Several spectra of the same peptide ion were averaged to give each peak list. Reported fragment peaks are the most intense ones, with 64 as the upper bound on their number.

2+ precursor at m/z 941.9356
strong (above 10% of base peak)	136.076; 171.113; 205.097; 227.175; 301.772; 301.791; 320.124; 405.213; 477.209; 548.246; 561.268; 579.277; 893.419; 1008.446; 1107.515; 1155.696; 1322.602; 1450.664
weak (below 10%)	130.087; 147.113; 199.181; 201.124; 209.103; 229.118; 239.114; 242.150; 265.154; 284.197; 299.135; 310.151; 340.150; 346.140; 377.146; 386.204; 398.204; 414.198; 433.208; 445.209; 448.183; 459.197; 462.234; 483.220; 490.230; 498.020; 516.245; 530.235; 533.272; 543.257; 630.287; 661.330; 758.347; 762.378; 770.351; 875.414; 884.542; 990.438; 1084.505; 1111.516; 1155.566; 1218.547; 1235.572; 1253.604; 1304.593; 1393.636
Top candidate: FGDLGASQVDMTLAHTGY
Probability: 0.99
Other contenders: -
Mods: none; Molecular formula: C82H123N21O28S; Monoisotopic mass: 1881.8567 Da; Backbone bonds with an ion: 14 of 17; Taxon: Escherichia coli; Order not fixed by the main ion series: F1-G2, T16-Y18
Annotation: 320.124 (b3); 477.209 (y4); 1008.446 (y9); 1450.664 (y14); 1322.602 (y12); 1107.515 (y10); 548.246 (y5); 405.213 (a4); 205.097 (b2); 561.268 (b6); 893.419 (y8); 171.113 (internal LG); 136.076 (Y immonium); 201.124 (internal DL-CO); 459.197 (y4-H2O); 661.330 (y6); 239.114 (internal HT); 762.378 (y7); 490.230 (b5); 533.272 (a6); 1393.636 (y13); 1218.547 (y11-NH3); 209.103 (internal AH); 346.140 (internal VDM); 242.150 (internal LGA); 1235.572 (y11); 758.347 (b8-H2O); 530.235 (y5-H2O); 1304.593 (y12-H2O); 462.234 (a5); 310.151 (internal AHT); 386.204 (internal ASQV); 229.118 (internal DL); 630.287 (b7-H2O); 340.150 (y3); 543.257 (b6-H2O); 433.208 (b4)

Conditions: Material from Escherichia coli was analysed. Fragmented using HCD.